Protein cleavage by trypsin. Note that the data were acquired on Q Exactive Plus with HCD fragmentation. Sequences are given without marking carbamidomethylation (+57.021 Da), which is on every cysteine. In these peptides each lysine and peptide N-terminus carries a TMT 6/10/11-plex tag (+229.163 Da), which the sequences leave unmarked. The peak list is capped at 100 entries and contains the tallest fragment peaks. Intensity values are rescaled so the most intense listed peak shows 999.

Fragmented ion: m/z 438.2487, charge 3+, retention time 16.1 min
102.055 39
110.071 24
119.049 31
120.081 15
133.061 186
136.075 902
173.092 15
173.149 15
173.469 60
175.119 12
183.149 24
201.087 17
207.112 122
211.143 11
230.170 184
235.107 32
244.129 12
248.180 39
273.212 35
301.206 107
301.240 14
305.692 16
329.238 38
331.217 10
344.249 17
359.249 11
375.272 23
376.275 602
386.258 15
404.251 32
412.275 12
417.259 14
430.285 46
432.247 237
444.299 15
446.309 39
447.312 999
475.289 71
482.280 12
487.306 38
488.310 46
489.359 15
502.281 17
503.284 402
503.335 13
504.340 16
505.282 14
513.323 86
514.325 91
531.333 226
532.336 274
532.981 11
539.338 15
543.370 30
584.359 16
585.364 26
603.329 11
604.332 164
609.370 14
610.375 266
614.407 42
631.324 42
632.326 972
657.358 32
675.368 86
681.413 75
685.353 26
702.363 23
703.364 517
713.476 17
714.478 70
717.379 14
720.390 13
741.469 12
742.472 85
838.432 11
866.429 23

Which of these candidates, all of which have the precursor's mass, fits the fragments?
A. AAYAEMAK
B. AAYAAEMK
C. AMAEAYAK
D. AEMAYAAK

Pick C, AMAEAYAK. Match counts for b and y ions: 4 for A, 2 for B, 11 for C and 6 for D.

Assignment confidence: 99%
Peaks accounted for:
- 376.28: y1
- 447.31: y2
- 610.38: y3
- 305.69: y3++
- 681.41: y4
- 301.21: b1
- 432.25: b2
- 503.28: b3
- 632.33: b4
- 703.36: b5
- 866.43: b6
- 359.25: y1-NH3
- 430.29: y2-NH3
- 685.35: b5-H2O
- 273.21: a1
- 404.25: a2
- 475.29: a3
- 604.33: a4
- 675.37: a5
- 838.43: a6
- 173.09: internal-AE-CO
- 201.09: internal-AE
- 207.11: internal-AY-CO
- 235.11: internal-AY
- 102.06: imm(E)
- 136.08: imm(Y)
- 230.17: cleaved tag